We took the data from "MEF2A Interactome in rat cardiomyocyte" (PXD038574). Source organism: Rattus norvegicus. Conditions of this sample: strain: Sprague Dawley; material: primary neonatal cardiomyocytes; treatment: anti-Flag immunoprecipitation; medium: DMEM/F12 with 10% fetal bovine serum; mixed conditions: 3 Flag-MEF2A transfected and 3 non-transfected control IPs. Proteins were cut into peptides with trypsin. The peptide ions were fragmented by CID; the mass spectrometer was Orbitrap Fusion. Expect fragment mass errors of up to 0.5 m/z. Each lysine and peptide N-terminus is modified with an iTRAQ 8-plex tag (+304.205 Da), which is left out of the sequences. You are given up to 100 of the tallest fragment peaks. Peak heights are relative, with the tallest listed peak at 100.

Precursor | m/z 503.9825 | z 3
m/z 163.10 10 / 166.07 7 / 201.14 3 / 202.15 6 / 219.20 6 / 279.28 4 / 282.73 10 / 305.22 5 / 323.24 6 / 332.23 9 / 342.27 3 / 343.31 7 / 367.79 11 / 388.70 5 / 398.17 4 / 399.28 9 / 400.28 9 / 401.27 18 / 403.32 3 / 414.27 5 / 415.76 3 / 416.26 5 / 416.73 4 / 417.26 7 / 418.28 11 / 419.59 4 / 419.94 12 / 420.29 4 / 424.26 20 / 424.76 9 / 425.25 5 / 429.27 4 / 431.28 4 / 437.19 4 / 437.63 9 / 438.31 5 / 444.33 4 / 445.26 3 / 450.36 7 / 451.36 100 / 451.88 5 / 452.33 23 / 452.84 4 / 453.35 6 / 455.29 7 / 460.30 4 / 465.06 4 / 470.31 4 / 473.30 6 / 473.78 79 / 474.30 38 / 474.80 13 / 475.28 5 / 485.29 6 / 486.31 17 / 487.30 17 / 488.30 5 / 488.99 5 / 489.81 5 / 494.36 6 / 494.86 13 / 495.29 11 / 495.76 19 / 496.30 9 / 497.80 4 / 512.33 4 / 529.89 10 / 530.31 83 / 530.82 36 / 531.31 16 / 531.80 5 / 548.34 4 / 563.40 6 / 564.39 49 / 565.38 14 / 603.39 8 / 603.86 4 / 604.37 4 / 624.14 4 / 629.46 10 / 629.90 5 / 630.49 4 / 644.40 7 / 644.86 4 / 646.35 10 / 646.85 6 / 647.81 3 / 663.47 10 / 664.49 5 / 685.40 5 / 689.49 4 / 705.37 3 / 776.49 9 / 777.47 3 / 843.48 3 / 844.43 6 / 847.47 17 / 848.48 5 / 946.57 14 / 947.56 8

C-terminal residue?
Residue: lysine (K).

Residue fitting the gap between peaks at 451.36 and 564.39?
Gap: 113.03 | Match: leucine or isoleucine (L/I) | Residue mass: 113.08

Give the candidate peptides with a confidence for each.
  TGAEALVLK: 0.90
  LSDGVAVLK: 0.05

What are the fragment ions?
ion	m/z
y1	451.36
y2	564.39
y2^2	282.73
y3	663.47
y4	776.49
b5^2	367.79
b6	847.47
b7	946.57
b7^2	473.78
b8^2	530.31
b4^2 or y3^2	332.23
y5^2 or b6^2	424.26
y2+i	565.38
y3+i	664.49
y4+i	777.47
b6+i	848.48
b7+i	947.56

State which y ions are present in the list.
y1, y2, y3 and y4.

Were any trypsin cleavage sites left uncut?
Zero missed sites.